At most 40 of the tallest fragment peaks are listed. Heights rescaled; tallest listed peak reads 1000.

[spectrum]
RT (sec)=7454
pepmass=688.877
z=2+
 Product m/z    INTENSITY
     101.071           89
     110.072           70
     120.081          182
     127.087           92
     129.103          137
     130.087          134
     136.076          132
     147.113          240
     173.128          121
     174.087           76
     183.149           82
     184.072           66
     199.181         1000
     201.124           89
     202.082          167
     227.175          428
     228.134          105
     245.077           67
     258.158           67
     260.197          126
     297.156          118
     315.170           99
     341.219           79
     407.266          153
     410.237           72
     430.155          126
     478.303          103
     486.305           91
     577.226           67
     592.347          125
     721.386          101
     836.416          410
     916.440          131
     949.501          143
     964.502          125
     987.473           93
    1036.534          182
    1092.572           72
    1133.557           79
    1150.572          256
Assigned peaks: 147.113 (y1), 260.197 (y2), 407.266 (y3), 478.303 (y4), 592.347 (y5), 721.386 (y6), 836.416 (y7), 949.501 (y8), 1036.534 (y9), 1150.572 (y10), 227.175 (b2), 341.219 (b3), 129.103 (y1-H2O), 130.087 (y1-NH3), 1133.557 (y10-NH3), 410.237 (b4-H2O), 199.181 (a2), 173.128 (int. SI-CO), 174.087 (int. NS-CO), 184.072 (int. NS-H2O), 201.124 (int. SI), 202.082 (int. NS), 228.134 (int. LN), 245.077 (int. DE), 430.155 (int. DENA), 120.081 (imm. F)
Putative peptide: LLNSIDENAFLK
Confidence: 0.99
PTMs: none
Formula: C62H101N15O20
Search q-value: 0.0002
From protein: CUB_2 domain-containing protein (hpo-6, Q95Y17)
Protein's organism: Caenorhabditis elegans
Measured neutral mass: 1375.739 Da
Order taken from the database: none

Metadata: The study's record names Caenorhabditis elegans and Homo sapiens. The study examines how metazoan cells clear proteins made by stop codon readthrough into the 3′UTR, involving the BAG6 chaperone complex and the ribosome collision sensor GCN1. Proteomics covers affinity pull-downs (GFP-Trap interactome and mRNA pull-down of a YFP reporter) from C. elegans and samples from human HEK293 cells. Digestion protease: trypsin. Peptides were fragmented with HCD and the spectra were recorded on Q Exactive HF.